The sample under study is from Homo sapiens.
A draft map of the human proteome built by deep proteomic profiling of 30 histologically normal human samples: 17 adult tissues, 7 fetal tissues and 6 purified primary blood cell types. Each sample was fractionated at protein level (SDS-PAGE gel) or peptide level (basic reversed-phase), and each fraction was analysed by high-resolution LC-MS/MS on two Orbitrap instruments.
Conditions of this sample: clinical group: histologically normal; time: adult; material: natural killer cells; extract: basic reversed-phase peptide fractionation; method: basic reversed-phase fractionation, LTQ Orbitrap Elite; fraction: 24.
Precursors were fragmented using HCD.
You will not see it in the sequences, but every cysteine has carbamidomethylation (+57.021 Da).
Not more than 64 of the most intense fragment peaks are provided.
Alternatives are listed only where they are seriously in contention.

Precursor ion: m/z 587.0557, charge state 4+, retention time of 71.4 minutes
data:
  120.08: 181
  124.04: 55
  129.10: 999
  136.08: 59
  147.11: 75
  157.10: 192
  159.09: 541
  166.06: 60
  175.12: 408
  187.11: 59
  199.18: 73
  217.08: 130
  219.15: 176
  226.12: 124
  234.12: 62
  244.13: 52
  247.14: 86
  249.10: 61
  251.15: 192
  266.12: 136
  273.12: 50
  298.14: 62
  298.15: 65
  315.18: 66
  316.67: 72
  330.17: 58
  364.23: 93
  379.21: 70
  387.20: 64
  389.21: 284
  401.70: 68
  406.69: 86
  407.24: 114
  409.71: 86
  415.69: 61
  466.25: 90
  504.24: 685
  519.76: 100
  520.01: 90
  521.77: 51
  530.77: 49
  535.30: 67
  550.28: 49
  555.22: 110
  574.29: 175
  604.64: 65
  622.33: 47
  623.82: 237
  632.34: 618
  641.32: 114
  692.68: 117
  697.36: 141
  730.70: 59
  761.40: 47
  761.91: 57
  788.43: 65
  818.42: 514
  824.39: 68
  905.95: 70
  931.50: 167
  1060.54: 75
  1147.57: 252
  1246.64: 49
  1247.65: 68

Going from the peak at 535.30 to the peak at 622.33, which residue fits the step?
The interval measures 87.03 and matches serine (S), residue mass 87.03.

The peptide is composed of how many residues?
Length: 19 residues.

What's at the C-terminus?
Arginine (R).

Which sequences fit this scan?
{"[Carbamyl]-LLHQSSDKFVSELWKDVDR": "secure"}

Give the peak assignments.
129.10: a1
504.24: y4
632.34: y5
159.09: immonium W
818.42: y6
175.12: y1
389.21: y3
1147.57: y9
623.82: y10^2
157.10: b1
251.15: int LH
120.08: immonium F
219.15: int FV-CO
574.29: y9^2
931.50: y7
697.36: y11^2
266.12: int HQ
217.08: int SE
692.68: y17^3
407.24: b3
519.76: y17^4
520.01: y17^4 isotope
466.25: y7^2
409.71: y6^2
247.14: int FV
1060.54: y8
316.67: y5^2
379.21: int LHQ
905.95: y15^2
824.39: b7
1247.65: y10 isotope
535.30: b4
315.18: int WK
187.11: int VS
330.17: int SEL
761.91: y12^2 isotope
244.13: int DK
521.77: y8-H2O^2
273.12: y2-NH3
550.28: b9^2
1246.64: y10
530.77: y8^2
622.33: b5
761.40: y12^2